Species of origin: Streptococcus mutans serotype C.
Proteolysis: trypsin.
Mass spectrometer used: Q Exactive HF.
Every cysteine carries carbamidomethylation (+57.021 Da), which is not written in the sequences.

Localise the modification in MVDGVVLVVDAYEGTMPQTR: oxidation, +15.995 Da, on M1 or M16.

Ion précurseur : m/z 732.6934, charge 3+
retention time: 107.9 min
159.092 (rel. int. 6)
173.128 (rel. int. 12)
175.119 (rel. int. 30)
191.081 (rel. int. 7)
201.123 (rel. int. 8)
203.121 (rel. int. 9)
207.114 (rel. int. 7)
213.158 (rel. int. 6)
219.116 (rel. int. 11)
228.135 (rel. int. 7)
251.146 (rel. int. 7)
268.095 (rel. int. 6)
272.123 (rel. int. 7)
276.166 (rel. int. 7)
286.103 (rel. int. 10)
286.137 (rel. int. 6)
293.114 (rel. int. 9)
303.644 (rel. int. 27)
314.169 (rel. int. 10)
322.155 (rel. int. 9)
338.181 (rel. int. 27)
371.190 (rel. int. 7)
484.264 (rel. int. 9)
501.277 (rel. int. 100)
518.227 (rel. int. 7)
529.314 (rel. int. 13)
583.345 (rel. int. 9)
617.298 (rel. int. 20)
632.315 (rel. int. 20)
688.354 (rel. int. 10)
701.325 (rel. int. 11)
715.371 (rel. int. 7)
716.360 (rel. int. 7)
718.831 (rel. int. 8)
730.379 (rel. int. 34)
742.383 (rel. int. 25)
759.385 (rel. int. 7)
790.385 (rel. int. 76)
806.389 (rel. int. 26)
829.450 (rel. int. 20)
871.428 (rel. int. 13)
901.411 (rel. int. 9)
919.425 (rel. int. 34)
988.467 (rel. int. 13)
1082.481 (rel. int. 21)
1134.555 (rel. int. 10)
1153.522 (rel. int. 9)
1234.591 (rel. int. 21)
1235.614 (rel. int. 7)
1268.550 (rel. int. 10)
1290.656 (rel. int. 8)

b7 at 730.379, y7 at 790.385 and y8 at 919.425: consistent with M1, not with M16. The peptide is M[Oxidation]VDGVVLVVDAYEGTMPQTR; the site is M1.

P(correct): 99%
Labelled peaks:
| m/z | ion |
|---|---|
| 501.277 | y4 |
| 790.385 | y7 |
| 730.379 | b7 |
| 919.425 | y8 |
| 175.119 | y1 |
| 1082.481 | y9 |
| 829.450 | b8 |
| 617.298 | b6 |
| 632.315 | y5 |
| 219.116 | a2 |
| 1268.550 | y11 |
| 314.169 | int(VVD) |
| 1153.522 | y10 |
| 901.411 | y8-H2O |
| 293.114 | int(YE) |
| 272.123 | int(VDG) |
| 518.227 | b5 |
| 371.190 | int(VDGV) |
| 276.166 | y2 |
| 251.146 | y4++ |
| 213.158 | int(VL) |
| 286.137 | int(VDA) |